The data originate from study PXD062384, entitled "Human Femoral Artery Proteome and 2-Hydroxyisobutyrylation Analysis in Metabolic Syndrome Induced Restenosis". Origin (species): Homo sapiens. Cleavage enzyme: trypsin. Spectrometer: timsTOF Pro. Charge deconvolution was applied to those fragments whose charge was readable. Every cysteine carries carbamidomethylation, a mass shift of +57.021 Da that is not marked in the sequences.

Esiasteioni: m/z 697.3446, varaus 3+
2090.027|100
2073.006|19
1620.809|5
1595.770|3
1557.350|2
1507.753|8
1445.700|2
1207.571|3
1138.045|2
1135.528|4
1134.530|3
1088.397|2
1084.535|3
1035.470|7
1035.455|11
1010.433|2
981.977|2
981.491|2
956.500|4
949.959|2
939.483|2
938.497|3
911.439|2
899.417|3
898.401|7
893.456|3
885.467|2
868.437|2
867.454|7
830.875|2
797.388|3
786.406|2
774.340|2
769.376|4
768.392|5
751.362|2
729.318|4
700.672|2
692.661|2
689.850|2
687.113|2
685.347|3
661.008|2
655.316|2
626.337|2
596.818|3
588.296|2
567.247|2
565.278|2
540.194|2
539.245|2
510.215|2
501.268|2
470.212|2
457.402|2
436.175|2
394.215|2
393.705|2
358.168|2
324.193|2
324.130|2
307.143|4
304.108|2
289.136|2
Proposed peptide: (+26.02)-KNLDSTTVAVHGEEIYCK (prob. 0.85) / something else (prob. 0.15)
Calculated mass: 2089.0150 Da; Intensity explained: 66%; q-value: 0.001; Protein: Cysteine and glycine-rich protein 1 (CSRP1, P21291); Position in protein: 42-59
What each peak is:
ion	m/z
y2	307.143
y3	470.212
y7	898.401
y8	1035.455
y9	1134.530
y14++	797.388
y16++	911.439
b6	685.347
b7	786.406
b7++	393.705
b8	885.467
b9	956.500
b11++	596.818
b13++	689.850
b14	1507.753
b15	1620.809
y4-H2O	565.278
b7-H2O	768.392
b7-NH3	769.376
b8-H2O	867.454
b8-NH3	868.437
b9-H2O	938.497
b9-NH3	939.483
b11-NH3++	588.296
precursor	2090.027
int HGE	324.130
y9 13C	1135.528